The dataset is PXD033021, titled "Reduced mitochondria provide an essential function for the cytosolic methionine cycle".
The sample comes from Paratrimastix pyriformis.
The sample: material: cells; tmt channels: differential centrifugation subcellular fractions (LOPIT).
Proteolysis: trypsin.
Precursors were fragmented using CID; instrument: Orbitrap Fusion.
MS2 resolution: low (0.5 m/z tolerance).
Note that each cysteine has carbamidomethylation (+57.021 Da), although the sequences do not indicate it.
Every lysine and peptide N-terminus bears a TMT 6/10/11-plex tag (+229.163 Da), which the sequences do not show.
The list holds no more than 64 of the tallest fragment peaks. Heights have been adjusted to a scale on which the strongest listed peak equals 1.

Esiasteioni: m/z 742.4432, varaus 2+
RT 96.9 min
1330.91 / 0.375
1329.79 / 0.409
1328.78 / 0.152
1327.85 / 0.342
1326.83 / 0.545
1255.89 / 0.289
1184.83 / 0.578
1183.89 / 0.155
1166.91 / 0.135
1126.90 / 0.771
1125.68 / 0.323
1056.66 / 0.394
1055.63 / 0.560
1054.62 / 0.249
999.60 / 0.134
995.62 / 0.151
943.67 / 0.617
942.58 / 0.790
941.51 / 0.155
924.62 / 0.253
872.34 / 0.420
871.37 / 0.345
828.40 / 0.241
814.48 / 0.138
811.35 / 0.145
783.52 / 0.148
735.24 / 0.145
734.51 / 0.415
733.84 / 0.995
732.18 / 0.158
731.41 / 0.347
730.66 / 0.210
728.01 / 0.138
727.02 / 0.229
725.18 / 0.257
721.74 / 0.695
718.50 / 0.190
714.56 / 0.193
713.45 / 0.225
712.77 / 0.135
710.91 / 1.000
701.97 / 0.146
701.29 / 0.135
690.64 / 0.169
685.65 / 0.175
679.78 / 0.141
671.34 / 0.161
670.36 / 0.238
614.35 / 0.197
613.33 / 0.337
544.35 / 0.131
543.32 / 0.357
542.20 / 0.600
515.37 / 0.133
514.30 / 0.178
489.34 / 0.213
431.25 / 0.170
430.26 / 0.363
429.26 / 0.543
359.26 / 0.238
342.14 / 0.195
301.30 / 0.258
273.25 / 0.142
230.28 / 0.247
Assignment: AQLAGASLLAPSR
ID confidence: 99%
Protein match: alpha-1,3-mannosyl-glycoprotein 2-beta-N-acetylglucosaminyltransferase (PAPYR_10474, A0ABQ8U8I5)
Protein's organism: Paratrimastix pyriformis
Order taken from the database: A6-S7, P11-R13
Explained peaks: y3 at 359.26, y4 at 430.26, y8 at 814.48, y9 at 871.37, y10 at 942.58, y11 at 1055.63, b1 at 301.30, b2 at 429.26, b3 at 542.20, b4 at 613.33, b5 at 670.36, b7 at 828.40, b8 at 941.51, b9 at 1054.62, b10 at 1125.68, y3-NH3 at 342.14, b7-NH3 at 811.35, a1 at 273.25, a3 at 514.30, a6 at 713.45, y11 iso1 at 1056.66